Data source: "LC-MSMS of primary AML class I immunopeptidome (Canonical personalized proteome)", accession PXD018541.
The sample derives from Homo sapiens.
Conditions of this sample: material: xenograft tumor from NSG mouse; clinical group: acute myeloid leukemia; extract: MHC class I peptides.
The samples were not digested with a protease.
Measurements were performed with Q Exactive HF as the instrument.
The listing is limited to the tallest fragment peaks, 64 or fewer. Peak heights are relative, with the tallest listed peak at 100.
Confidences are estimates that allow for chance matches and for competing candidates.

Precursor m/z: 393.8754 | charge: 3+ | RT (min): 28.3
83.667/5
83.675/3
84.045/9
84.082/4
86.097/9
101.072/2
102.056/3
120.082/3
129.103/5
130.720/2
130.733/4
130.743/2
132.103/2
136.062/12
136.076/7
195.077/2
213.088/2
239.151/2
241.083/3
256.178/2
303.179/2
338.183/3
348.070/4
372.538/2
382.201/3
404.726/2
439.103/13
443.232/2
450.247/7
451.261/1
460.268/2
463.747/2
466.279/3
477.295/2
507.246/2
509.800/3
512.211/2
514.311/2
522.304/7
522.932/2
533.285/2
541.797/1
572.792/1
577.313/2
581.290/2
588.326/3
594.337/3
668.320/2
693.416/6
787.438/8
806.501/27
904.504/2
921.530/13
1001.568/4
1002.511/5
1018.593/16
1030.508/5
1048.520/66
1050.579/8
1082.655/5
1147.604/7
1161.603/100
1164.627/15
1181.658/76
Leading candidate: EEDRKARYL
Match confidence: near certain
Mods: none | Elemental formula: C50H82N16O17 | Calculated monoisotopic mass: 1178.6044 Da | Precursor mass error: -0.0 ppm | Share of listed intensity explained: 32% | Cleavages seen: 6 of 8 | From protein: Zinc finger and BTB domain-containing protein 16 (ZBTB16, Q05516) | Residues: 145-153 | Organism: Homo sapiens
Marked peaks: 1048.520 -> b(8), 806.501 -> y(6), 921.530 -> y(7), 84.045 -> Imm-E-H2O, 86.097 -> Imm-L/I, 1050.579 -> y(8), 522.304 -> y(4), 136.076 -> Imm-Y, 1030.508 -> b(8)-H2O, 84.082 -> Imm-K-NH3, 241.083 -> b(2)-H2O, 102.056 -> a(1), 904.504 -> y(7)-NH3, 443.232 -> b(7)++, 512.211 -> b(4)-H2O, 132.103 -> y(1)